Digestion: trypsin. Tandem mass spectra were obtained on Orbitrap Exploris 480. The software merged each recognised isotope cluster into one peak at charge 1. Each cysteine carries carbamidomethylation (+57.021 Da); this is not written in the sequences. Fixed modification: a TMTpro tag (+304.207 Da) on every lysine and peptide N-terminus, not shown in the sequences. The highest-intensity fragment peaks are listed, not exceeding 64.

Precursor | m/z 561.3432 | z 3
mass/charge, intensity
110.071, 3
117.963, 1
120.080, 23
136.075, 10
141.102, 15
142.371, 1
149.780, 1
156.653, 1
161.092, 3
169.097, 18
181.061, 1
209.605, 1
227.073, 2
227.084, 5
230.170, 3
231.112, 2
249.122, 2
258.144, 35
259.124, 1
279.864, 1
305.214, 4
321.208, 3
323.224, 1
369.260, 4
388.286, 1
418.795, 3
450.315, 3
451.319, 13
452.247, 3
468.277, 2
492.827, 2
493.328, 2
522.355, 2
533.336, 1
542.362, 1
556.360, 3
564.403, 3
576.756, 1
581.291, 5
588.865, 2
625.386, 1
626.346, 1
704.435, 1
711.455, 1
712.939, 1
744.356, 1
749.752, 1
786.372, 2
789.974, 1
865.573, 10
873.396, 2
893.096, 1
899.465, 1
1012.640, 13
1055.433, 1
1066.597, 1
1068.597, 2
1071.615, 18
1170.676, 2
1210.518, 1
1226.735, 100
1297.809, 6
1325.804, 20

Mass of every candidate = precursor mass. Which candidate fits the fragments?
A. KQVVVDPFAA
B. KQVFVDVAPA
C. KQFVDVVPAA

KQFVDVVPAA, candidate C. Series b and y, matched ions: 3 for A, 6 for B and 9 for C.

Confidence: 99%
Matched peaks: [(120.080, "imm. F"), (141.102, "internal-PA-28"), (161.092, "y2"), (169.097, "internal-PA"), (258.144, "y3"), (305.214, "intact tag"), (369.260, "b1^2"), (556.360, "b4^2"), (712.939, "b7^2"), (865.573, "b2"), (1012.640, "b3"), (1226.735, "b5"), (1297.809, "a6"), (1325.804, "b6")]